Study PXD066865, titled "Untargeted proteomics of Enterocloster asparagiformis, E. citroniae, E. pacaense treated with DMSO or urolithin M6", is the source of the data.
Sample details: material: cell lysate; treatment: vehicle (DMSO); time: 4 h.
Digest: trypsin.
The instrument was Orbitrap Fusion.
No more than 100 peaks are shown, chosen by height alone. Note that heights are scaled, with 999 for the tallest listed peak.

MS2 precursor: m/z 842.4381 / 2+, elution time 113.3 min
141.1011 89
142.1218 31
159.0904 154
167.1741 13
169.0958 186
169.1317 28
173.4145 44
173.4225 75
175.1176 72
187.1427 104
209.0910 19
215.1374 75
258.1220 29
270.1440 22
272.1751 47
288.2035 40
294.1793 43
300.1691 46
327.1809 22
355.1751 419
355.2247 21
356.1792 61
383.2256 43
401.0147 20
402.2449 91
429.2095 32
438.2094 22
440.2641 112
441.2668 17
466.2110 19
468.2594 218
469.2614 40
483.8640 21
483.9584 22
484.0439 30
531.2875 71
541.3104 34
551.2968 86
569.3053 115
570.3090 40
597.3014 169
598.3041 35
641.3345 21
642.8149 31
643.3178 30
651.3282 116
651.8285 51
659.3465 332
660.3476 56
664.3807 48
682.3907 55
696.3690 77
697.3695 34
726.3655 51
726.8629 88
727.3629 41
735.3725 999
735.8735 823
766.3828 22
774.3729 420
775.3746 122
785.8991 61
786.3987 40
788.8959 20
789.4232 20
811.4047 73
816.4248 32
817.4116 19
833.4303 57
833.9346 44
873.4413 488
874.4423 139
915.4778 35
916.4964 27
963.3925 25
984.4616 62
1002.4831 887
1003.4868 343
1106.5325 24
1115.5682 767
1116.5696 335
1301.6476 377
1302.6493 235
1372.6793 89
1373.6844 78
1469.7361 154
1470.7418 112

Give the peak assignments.
y1 (175.12) | y2 (288.20) | y3 (402.24) | y4 (531.29) | y5 (659.35) | y6 (774.37) | y7 (873.44) | y8 (1002.48) | y9 (1115.57) | y10 (1301.65) | y10 2+ (651.33) | y11 (1372.68) | y12 (1469.74) | y12 2+ (735.37) | y13 2+ (785.90) | b2 (215.14) | b4 (383.23) | b5 (569.31) | b6 (682.39) | y5-H2O (641.33) | y10-NH3 2+ (642.81) | y12-H2O 2+ (726.37) | y12-NH3 2+ (726.86) | b3-H2O (294.18) | b5-H2O (551.30) | b6-H2O (664.38) | a2 (187.14) | a5 (541.31) | precursor-H2O 2+ (833.43) | internal PA-CO (141.10) | internal PA (169.10) | internal AW (258.12) | internal TPA (270.14) | internal WL-CO (272.18) | internal WL (300.17) | internal PAW (355.18) | internal WLE (429.21) | internal PAWL (468.26) | internal PAWLE (597.30) | internal PAWLEV (696.37) | imm(W) (159.09) | internal PAW M+1 (356.18) | internal PAWL M+1 (469.26) | b5 M+1 (570.31) | internal PAWLE M+1 (598.30) | y10-NH3 2+ M+1 (643.32) | y10 2+ M+1 (651.83) | y5 M+1 (660.35) | internal PAWLEV M+1 (697.37) | y12-NH3 2+ M+1 (727.36) | y12 2+ M+1 (735.87) | y6 M+1 (775.37) | y13 2+ M+1 (786.40) | precursor-H2O 2+ M+1 (833.93) | y7 M+1 (874.44) | y8 M+1 (1003.49) | y9 M+1 (1116.57) | y10 M+1 (1302.65) | y11 M+1 (1373.68) | y12 M+1 (1470.74)

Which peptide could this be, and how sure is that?
* LTPAWLEVDQENLR	very high

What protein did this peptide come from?
Small ribosomal subunit protein uS4 (rpsD, A0ABV1D8R4, Enterocloster hominis), residues 157 to 170.